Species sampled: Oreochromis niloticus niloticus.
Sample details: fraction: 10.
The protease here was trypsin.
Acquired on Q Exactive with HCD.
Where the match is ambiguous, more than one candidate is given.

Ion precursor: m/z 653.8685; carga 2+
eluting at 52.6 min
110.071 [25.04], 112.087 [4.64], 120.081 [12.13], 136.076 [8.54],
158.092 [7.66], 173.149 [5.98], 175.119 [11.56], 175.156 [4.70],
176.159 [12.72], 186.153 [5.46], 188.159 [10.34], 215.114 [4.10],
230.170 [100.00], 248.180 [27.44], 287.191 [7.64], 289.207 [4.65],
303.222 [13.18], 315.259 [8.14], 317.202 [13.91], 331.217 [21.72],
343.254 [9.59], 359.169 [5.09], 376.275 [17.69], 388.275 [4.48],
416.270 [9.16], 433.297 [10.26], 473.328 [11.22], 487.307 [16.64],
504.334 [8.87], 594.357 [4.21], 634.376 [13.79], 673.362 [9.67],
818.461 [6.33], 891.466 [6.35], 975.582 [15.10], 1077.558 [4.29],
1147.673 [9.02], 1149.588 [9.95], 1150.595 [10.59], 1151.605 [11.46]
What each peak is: y1 +R (175.119), y7 (673.362), y9 +AF (891.466), b1 +(+229.16)-S (317.202), b2 +V (416.270), b3 +A (487.307), b4 +F (634.376), b6 +PS (818.461), y1-NH3 (158.092), y2-NH3 (215.114), y4-NH3 (359.169), a1 (289.207), a2 (388.275), immonium R-NH3 (112.087), immonium F (120.081), tag ion (230.170)
Candidate sequences:
1. (+229.16)-SVAFPSIGSGR, 0.99
PTMs: a TMT 6/10/11-plex tag on the N-terminus | Molecular formula: C55[13C]4H96N15[15N]O17 | Calculated monoisotopic mass: 1305.7244 Da | Share of listed intensity explained: 46% | Bond coverage: 6 of 10 | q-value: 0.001 | From protein: Core histone macro-H2A (MACROH2A1, A0A669D736) | Location: 305-315 | Taxon: Oreochromis niloticus | Observed mass: 1305.722 Da | Order taken from the database: P5-S6, I7-G10